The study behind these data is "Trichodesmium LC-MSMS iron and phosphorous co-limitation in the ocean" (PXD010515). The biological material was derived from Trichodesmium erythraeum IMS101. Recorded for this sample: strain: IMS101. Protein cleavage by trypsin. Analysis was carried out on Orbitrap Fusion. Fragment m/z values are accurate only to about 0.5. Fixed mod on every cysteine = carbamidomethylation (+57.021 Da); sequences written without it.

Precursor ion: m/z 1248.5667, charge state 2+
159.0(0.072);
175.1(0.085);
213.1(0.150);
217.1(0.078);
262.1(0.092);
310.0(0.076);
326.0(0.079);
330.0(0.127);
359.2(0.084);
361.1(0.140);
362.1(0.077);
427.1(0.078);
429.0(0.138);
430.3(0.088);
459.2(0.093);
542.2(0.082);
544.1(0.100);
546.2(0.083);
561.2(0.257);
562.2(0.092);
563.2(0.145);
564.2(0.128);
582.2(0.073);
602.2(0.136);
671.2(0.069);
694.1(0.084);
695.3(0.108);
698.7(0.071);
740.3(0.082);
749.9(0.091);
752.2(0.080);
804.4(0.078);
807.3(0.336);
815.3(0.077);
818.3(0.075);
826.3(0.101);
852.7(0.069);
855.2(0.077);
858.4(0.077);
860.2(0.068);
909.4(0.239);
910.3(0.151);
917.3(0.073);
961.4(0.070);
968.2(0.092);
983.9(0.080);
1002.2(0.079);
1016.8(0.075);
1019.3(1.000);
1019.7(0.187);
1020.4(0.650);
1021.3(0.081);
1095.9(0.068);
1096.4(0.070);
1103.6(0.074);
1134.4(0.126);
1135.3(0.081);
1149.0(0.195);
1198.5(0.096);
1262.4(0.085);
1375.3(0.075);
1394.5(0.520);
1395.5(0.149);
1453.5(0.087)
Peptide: IVVDDPFNSDPYDPDLMSDSVR (99%)
Modifications: none | Formula: C108H162N26O40S | Monoisotopic mass: 2495.1162 Da | Mass error: +1.0 ppm | Share of listed intensity explained: 37% | Bond coverage: 11 of 21 | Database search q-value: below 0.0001 | Protein's organism: Trichodesmium erythraeum | Neutral mass: 2495.119 Da
Explained peaks:
mz,ion
175.1,y1
213.1,b2
361.1,y3
427.1,b4
459.2,y4-NH3
542.2,b5
546.2,y5-NH3
563.2,y5
694.1,y6
807.3,y7
1019.3,y9
1134.4,y10
1135.3,y10 isotope
1394.5,y12
1395.5,y12 isotope